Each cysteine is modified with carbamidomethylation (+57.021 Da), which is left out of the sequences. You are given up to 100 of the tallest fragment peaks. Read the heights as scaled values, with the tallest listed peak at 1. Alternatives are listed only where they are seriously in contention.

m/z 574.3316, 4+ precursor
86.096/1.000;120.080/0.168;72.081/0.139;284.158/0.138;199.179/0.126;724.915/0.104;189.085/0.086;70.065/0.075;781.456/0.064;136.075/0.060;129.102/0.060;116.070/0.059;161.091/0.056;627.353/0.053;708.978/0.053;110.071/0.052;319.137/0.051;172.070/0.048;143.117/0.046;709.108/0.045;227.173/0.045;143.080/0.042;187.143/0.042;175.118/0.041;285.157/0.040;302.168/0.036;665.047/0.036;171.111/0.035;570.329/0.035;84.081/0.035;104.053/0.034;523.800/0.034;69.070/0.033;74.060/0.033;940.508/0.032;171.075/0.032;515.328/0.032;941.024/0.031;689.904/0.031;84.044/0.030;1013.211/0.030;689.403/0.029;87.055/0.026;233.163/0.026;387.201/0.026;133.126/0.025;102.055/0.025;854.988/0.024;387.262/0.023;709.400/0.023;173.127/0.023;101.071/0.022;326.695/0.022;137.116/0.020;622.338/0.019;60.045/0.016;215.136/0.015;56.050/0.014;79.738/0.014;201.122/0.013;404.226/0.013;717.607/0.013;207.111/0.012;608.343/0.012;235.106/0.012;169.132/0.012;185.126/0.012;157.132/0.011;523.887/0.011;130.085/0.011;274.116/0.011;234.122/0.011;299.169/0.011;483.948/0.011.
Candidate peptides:
1) STIIGNFIANLKEALGHQVIR (confidence 99%)
Mods: none
Error: +2.9 ppm
Matched intensity: 75%
Bond coverage: 12 of 20
Residues the ladder does not order: S1-T2, N10-L15, Q18-I20
Matched peaks: 175.118 -> y1, 515.328 -> y4, 326.695 -> y5++, 709.400 -> y6, 689.403 -> y12++, 724.915 -> y13++, 781.456 -> y14++, 854.988 -> y15++, 570.329 -> y15+++, 608.343 -> y16+++, 627.353 -> y17+++, 665.047 -> y18+++, 189.085 -> b2, 302.168 -> b3, 171.075 -> b2-H2O, 284.158 -> b3-H2O, 60.045 -> a1, 161.091 -> a2, 143.117 -> internal IG-CO, 157.132 -> internal IA-CO, 171.111 -> internal IG, 172.070 -> internal GN, 185.126 -> internal IA, 187.143 -> internal TI-CO, 199.179 -> internal II-CO, 215.136 -> internal TI, 227.173 -> internal II, 299.169 -> internal IAN, 319.137 -> internal GNF, 72.081 -> Imm-V, 74.060 -> Imm-T, 84.044 -> Imm-E-H2O, 84.081 -> Imm-K-NH3, 86.096 -> Imm-L/I, 87.055 -> Imm-N, 101.071 -> Imm-Q, 102.055 -> Imm-E, 110.071 -> Imm-H, 120.080 -> Imm-F, 689.904 -> y12++ M+1

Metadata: The sample originates from Homo sapiens. Recorded for this sample: strain: U2OS; material: cells; method: SILAC labelling, Q Exactive. The proteins had been digested by trypsin. These are HCD spectra.